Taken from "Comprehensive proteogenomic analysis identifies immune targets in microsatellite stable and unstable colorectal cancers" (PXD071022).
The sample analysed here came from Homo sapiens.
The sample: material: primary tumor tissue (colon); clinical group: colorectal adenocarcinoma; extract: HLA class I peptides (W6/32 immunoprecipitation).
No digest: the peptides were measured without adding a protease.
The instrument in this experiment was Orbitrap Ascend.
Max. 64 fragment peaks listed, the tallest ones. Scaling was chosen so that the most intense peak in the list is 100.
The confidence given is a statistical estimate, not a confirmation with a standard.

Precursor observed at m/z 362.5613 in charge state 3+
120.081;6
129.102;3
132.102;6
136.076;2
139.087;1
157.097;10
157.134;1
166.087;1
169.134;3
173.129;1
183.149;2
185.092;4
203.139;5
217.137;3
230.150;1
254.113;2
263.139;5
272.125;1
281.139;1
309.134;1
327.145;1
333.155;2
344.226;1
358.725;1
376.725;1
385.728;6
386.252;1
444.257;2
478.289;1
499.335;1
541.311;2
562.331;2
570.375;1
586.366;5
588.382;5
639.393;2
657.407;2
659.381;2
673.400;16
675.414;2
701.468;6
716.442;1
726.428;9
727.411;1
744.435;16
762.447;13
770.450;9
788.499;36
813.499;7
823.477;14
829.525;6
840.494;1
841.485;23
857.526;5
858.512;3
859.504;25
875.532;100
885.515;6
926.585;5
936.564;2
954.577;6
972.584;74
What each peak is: 132.10 = y1, 157.10 = internal-PS-28, 183.15 = a2, 185.09 = internal-PS, 203.14 = y2, 230.15 = internal-TK, 254.11 = internal-PSS-18, 272.13 = internal-PSS, 386.25 = internal-RTK, 444.26 = internal-SSIR, 499.34 = internal-IRTK, 541.31 = internal-PSSIR, 570.38 = y5-18, 588.38 = y5, 701.47 = y6, 788.50 = y7, 857.53 = y8-18, 858.51 = y8-17, 875.53 = y8, 926.59 = a9, 936.56 = b9-18, 954.58 = b9, 972.58 = y9
Leading candidate: LPSSIRTKAL
Estimated probability: 99%
Monoisotopic mass: 1084.6604 Da | Mass error: +1.5 ppm | Bond coverage: 7 of 9 | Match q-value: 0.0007 | Measured neutral mass: 1084.662 Da | Order not fixed by the main ion series: R6-K8